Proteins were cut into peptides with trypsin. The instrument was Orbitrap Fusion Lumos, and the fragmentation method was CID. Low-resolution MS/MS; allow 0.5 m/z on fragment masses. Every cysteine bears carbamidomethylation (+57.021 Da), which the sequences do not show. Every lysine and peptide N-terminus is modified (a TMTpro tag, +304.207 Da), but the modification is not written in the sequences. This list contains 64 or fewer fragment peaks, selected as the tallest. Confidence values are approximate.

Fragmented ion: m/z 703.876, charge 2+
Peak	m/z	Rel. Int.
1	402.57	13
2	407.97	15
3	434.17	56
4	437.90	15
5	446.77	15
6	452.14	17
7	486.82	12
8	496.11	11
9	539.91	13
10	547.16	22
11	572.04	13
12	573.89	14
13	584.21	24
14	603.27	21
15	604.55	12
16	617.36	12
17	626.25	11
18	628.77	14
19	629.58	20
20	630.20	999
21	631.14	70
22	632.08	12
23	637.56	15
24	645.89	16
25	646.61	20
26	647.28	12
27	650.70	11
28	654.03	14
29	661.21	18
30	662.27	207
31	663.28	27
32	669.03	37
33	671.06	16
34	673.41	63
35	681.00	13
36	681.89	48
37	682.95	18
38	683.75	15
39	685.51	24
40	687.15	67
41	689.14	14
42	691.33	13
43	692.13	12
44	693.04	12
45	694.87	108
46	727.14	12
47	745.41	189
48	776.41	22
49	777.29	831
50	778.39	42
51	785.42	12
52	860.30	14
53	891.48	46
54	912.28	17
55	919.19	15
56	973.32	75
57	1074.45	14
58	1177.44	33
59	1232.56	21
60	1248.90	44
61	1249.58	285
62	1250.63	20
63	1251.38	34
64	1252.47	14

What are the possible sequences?
ELDDPVTSAR
Confidence in the match: confident, 99%

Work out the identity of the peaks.
b(2) = 547.16 | y(6) = 630.20 | y(6) M+1 = 631.14 | b(3) = 662.27 | b(3) M+1 = 663.28 | precursor-H2O++ = 694.87 | y(7) = 745.41 | b(4) = 777.29 | b(4) M+1 = 778.39 | b(9) = 1232.56

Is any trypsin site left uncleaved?
None present.

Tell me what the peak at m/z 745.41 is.
m/z 745.41 is y(7): the last 7 residues (DPVTSAR), charge 1+.

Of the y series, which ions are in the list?
y6 and y7.

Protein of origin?
Arf-GAP with Rho-GAP domain, ANK repeat and PH domain-containing protein 3 (ARAP3, Q8WWN8), residues 986 to 995.